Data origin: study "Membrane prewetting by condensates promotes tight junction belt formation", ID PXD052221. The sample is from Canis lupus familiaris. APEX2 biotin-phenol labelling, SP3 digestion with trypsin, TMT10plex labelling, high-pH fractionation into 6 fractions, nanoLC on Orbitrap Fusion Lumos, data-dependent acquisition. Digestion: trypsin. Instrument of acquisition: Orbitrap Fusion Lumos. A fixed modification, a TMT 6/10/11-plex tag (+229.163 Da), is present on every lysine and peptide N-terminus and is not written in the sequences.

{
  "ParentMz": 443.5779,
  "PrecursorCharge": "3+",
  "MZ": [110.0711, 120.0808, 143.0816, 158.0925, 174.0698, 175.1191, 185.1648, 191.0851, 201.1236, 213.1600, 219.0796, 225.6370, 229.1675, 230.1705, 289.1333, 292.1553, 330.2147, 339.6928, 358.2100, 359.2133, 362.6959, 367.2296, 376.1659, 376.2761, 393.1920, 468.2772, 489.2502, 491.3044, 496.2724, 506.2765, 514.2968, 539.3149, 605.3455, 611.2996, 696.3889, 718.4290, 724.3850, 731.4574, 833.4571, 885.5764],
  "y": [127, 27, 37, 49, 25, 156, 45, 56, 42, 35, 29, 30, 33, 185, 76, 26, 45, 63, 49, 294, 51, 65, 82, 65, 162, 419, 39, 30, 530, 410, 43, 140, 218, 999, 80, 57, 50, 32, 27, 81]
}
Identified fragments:
imm. H	110.0711
y1-NH3	158.0925
y1	175.1191
internal LV-CO	185.1648
internal SM-CO	191.0851
internal LS	201.1236
internal LV	213.1600
internal SM	219.0796
cleaved tag	230.1705
y2-NH3	289.1333
b1	359.2133
b4^2	362.6959
y3-NH3	376.1659
y3	393.1920
a2	468.2772
y4-NH3	489.2502
b2	496.2724
y4	506.2765
y5	605.3455
b3	611.2996
a4	696.3889
y6	718.4290
b4	724.3850
y7	833.4571
Matches:
#1 EHDLVLSMR, confident
Modifications: only the fixed ones; Calculated monoisotopic mass: 1327.7121 Da; Intensity explained: 84%; Residues whose order the peaks leave open: S7-M8